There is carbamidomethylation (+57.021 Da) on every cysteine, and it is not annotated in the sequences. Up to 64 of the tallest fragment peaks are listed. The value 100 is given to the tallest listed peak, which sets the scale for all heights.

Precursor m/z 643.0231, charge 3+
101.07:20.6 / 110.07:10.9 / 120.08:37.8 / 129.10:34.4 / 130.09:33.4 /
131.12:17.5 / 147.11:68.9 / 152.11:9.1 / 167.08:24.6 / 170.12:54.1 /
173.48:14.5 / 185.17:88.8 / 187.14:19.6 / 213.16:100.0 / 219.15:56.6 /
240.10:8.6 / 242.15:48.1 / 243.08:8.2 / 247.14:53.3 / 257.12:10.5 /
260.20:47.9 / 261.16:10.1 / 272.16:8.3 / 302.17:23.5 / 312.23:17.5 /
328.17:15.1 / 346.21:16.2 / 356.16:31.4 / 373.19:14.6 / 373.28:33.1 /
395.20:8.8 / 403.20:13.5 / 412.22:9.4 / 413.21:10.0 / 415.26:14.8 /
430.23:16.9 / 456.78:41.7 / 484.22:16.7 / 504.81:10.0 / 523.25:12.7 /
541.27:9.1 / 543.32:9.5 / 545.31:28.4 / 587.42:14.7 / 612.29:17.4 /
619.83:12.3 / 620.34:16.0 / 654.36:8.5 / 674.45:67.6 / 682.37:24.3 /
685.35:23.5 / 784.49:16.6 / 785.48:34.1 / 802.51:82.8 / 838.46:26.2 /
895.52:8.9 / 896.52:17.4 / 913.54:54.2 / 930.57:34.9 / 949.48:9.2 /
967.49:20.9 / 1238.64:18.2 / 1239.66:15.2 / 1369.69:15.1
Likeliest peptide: VLVFVMGK[hydroxyisobutyryl]EGVHGGGLNK
Match probability: 0.90
Modifications: hydroxyisobutyrylation on K8
Theoretical neutral mass: 1926.0397 Da
Precursor error: +4.0 ppm
Bonds covered: 10 of 17
Organism: Mus musculus
Precursor neutral mass: 1926.047 Da
Order taken from the database: V1-L2, F4-V5, G7-K8, G10-V11, G13-L16
Explained peaks: 147.11 (y1); 261.16 (y2); 545.31 (y6); 682.37 (y7); 838.46 (y9); 967.49 (y10); 1238.64 (y12); 619.83 (y12++); 1369.69 (y13); 685.35 (y13++); 213.16 (b2); 312.23 (b3); 129.10 (y1-H2O); 130.09 (y1-NH3); 949.48 (y10-H2O); 185.17 (a2); 346.21 (int VFV); 403.20 (int MGK[hydroxyisobutyryl]); 110.07 (immonium H); 120.08 (immonium F); 620.34 (y12++ iso1)

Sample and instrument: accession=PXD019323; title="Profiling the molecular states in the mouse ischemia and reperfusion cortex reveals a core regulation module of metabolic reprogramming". Source species: Mus musculus. Cleavage enzyme: trypsin. Data were collected with HCD fragmentation on Q Exactive Plus.